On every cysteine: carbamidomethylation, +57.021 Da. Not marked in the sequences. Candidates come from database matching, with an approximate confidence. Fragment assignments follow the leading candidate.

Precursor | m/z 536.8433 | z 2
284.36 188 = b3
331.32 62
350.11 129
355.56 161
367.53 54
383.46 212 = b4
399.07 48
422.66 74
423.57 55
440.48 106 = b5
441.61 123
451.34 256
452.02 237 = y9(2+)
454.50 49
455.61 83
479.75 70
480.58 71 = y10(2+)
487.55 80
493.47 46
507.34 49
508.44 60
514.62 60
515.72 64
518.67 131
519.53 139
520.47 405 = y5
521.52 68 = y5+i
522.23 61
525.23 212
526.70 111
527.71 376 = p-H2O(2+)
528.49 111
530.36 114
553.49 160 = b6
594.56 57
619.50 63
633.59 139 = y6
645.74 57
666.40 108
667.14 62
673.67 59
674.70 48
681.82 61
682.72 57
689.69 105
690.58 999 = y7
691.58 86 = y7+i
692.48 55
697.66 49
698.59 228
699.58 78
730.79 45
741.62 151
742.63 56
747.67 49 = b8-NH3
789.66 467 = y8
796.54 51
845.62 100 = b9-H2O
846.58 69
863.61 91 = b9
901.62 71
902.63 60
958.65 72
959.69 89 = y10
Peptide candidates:
- IGIVGLPNVGK(+6) - near certain
Theoretical neutral mass: 1071.6748 Da; Precursor mass error: -2.5 ppm; Cleavages seen: 7 of 10; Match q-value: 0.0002; Source protein: Obg-like ATPase 1 (OLA1, Q9NTK5); Taxon: Homo sapiens; Neutral mass: 1071.672 Da

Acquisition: The material is from Homo sapiens. Conditions of this sample: strain: HCT116; material: cells; treatment: anti-FLAG immunoprecipitation (iChIP of p16INK4A locus). Proteolysis: trypsin. These are CID spectra acquired on LTQ Orbitrap Velos. The fragment scans are low resolution (about ±0.5 m/z).